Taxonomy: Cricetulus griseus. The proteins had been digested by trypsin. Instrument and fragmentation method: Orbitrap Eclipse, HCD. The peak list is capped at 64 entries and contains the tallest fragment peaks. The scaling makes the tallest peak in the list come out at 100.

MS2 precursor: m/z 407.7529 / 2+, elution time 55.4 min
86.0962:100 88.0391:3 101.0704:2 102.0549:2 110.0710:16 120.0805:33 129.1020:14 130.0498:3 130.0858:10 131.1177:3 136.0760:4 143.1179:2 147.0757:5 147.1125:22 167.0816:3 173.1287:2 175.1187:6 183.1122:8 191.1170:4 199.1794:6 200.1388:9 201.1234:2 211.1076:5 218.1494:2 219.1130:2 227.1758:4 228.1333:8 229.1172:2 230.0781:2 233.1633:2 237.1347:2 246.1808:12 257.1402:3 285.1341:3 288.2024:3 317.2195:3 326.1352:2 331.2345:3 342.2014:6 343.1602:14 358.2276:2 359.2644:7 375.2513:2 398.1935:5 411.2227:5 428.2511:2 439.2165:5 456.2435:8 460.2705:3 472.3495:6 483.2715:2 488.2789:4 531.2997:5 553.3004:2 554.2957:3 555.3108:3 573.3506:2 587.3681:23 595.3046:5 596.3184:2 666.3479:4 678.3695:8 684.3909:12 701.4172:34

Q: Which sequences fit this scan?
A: LNDLLVK 99%

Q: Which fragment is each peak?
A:
  147.11 y1
  246.18 y2
  359.26 y3
  472.35 y4
  701.42 y6
  228.13 b2
  343.16 b3
  456.24 b4
  129.10 y1-H2O
  130.09 y1-NH3
  684.39 y6-NH3
  211.11 b2-NH3
  326.14 b3-NH3
  439.22 b4-NH3
  200.14 a2
  428.25 a4
  199.18 int. LL-CO
  201.12 int. DL-CO
  227.18 int. LL
  229.12 int. DL
  230.08 int. ND
  342.20 int. DLL
  86.10 L/I immonium
  88.04 D immonium

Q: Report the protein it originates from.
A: histone acetyltransferase (H671_7g18510, A0A061HXP4), residues 2404 to 2410 (shared; other genes: 1).

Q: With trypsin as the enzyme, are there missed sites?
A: Zero.

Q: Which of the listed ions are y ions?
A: y1, y2, y3, y4 and y6.